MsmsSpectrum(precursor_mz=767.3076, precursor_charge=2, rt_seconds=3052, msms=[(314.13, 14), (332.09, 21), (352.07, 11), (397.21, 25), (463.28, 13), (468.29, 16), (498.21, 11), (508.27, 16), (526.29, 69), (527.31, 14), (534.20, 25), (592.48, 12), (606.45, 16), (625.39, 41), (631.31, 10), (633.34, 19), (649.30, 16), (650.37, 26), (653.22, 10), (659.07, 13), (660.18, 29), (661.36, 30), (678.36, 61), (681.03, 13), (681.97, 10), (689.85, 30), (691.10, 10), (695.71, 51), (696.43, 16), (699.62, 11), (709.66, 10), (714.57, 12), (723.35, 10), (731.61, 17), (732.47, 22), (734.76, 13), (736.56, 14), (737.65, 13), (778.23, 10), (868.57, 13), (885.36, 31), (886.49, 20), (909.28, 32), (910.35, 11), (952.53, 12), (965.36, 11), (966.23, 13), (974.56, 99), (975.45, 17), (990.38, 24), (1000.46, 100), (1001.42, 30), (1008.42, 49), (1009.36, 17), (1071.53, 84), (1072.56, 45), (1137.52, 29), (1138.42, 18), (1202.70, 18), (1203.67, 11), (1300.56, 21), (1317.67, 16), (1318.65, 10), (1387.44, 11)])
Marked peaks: 1000.46 = y8, 1071.53 = y9, 526.29 = y4, 1008.42 = b9, 1072.56 = y9 isotope, 625.39 = y5, 909.28 = b8, 885.36 = y7, 1001.42 = y8 isotope, 1137.52 = b10, 397.21 = y3, 534.20 = b5, 990.38 = b9-H2O, 332.09 = b3, 1300.56 = b11 or y11-NH3, 886.49 = y7 isotope, 1138.42 = b10 isotope, 1009.36 = b9 isotope, 1317.67 = y11, 508.27 = y4-H2O, 649.30 = b6, 527.31 = y4 isotope, 314.13 = b3-H2O, 463.28 = b4, 910.35 = b8 isotope, 1387.44 = b12, 778.23 = b7, 1318.65 = y11 isotope, 631.31 = b6-H2O
Potential peptides:
  DTDMADEMVQ[+0.9840]YSK	99%
Calculated monoisotopic mass: 1532.6011 Da; Precursor mass error: -0.3 ppm; Intensity explained: 54%; Cleavages seen: 10 of 12; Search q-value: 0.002; Residues the ladder does not order: D1-T2, Y11-S12

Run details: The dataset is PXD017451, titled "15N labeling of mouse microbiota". The sample: organism: Mus musculus gut microbiota; material: stool; treatment: 15N-labelled diet; mixture: labelled sample plus unlabelled day 0 reference. Protein digestion was performed with trypsin. Precursors were fragmented using CID; instrument: LTQ Orbitrap Elite. Fragment m/z values are accurate only to about 0.5.